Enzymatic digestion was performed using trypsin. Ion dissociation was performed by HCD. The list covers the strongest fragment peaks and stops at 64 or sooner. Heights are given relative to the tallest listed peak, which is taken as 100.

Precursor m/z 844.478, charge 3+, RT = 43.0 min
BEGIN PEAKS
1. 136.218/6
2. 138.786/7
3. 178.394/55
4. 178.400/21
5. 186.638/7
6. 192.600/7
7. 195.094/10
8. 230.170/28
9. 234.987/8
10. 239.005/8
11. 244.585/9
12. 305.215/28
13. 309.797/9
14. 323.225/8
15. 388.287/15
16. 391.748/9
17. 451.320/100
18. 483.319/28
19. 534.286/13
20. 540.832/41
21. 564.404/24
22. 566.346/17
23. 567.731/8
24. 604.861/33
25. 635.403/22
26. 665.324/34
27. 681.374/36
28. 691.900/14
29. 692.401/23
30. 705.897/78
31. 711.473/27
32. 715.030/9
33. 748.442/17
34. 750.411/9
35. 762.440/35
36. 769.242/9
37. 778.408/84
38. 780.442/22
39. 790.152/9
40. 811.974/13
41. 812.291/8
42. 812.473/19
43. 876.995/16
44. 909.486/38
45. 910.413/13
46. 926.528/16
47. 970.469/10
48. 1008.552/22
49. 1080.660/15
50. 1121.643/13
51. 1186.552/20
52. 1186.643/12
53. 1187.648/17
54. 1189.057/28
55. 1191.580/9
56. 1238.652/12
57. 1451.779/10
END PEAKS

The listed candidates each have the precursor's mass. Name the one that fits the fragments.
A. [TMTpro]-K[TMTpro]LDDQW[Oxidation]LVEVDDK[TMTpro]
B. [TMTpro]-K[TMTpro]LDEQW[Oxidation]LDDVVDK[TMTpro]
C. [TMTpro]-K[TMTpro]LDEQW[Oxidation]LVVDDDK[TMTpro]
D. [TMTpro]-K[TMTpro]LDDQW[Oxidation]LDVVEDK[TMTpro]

Answer: A

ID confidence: 90%
Annotated peaks: 451.32: y1; 566.35: y2; 681.37: y3; 780.44: y4; 909.49: y5; 1008.55: y6; 1121.64: y7; 1451.78: y9; 483.32: b3^2+; 1080.66: b4; 540.83: b4^2+; 604.86: b5^2+; 705.90: b6^2+; 762.44: b7^2+; 811.97: b8^2+; 305.22: intact tag; 812.47: b8^2+ M+1